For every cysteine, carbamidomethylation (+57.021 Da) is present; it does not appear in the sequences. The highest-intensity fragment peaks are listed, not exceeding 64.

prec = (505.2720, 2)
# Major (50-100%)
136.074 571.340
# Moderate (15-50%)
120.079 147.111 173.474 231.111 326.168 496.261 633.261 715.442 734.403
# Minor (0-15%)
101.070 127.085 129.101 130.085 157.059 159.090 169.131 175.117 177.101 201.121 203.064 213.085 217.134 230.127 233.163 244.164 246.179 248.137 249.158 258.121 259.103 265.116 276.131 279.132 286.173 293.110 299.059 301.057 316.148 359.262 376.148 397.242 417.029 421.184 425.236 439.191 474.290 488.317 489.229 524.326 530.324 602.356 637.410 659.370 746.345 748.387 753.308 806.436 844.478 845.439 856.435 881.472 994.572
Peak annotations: 147.11 (y1 +K), 246.18 (y2 +V), 359.26 (y3 +L), 474.29 (y4 +D), 571.34 (y5 +P), 286.17 (y5(2+)), 734.40 (y6 +Y), 881.47 (y7 +F), 276.13 (b2 +QF), 439.19 (b3 +Y), 129.10 (y1-H2O), 130.09 (y1-NH3), 258.12 (b2-H2O), 259.10 (b2-NH3), 421.18 (b3-H2O), 633.26 (b5-H2O), 746.35 (b6-H2O), 101.07 (a1), 248.14 (a2), 496.26 (p-H2O(2+)), 213.09 (internal PD), 326.17 (internal PDL), 376.15 (internal YPD), 425.24 (internal PDLV), 489.23 (internal YPDL), 120.08 (imm(F)), 136.07 (imm(Y))
What it could be:
1) QFYPDLVK (secure, 99%)
Calculated monoisotopic mass: 1008.5280 Da; Precursor mass error: +1.4 ppm; Bonds covered: 7 of 7; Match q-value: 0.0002; From protein: Methanethiol oxidase (H4Q32_017369, A0ABQ8LWP1); Location: 376-383; Protein's organism: Labeo rohita; Neutral mass: 1008.529 Da; Stretches of unproven order: none
Likely co-fragmented peptide: SDLMASNGVIHIVR/3 at m/z 504.61, with 175.12 (y1), 203.06 (b2), 316.15 (b3), 524.33 (y4), 637.41 (y5), 994.57 (y9)

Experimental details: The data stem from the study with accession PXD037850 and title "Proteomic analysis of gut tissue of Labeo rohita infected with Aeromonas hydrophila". Material from Labeo rohita was analysed. The sample: material: intestine tissue; treatment: vehicle (PBS injection); time: 48 hours post infection. Enzymatic digestion was performed using trypsin. Data were collected with HCD fragmentation on Orbitrap Fusion.